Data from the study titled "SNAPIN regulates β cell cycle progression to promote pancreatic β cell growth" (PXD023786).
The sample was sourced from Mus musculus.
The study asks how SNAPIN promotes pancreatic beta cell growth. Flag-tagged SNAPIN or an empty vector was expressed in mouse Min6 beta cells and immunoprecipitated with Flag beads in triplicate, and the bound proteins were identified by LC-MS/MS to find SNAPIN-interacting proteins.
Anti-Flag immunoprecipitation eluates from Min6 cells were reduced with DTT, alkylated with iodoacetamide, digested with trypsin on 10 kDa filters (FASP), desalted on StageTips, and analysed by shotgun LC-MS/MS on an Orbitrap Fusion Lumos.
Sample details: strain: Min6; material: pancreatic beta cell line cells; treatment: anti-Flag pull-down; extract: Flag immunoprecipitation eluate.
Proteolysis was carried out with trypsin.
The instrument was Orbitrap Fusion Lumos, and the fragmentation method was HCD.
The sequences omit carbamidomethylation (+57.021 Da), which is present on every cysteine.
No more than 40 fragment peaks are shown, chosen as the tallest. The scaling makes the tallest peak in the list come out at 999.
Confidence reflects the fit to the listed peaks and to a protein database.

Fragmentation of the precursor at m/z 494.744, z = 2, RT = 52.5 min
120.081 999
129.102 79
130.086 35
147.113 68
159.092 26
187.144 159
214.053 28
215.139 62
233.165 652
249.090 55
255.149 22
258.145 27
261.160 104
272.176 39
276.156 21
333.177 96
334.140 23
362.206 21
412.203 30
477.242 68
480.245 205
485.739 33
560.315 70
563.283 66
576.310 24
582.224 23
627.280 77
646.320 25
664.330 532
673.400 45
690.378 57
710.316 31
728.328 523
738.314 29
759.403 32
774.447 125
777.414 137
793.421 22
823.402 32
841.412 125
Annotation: 120.081: immonium F | 129.102: y1-H2O | 130.086: y1-NH3 | 147.113: y1 | 187.144: int LT-CO | 215.139: int LT | 233.165: a2 | 249.090: int TM[Oxidation] | 258.145: y2-H2O | 261.160: b2 | 276.156: y2 | 333.177: y3 | 334.140: int FGE | 362.206: b3 | 412.203: y7-H2O++ | 480.245: y4 | 485.739: precursor-H2O++ | 563.283: y5-CH4SO | 627.280: y5 | 664.330: y6-CH4SO | 710.316: y6-H2O | 728.328: y6 | 777.414: y7-CH4SO | 823.402: y7-H2O | 841.412: y7
ID: FLTM[Oxidation]FGEK - 0.99
PTMs: oxidation on M4; Formula: C46H69N9O13S; Monoisotopic mass: 987.4736 Da; Termini: one end was not made by the enzyme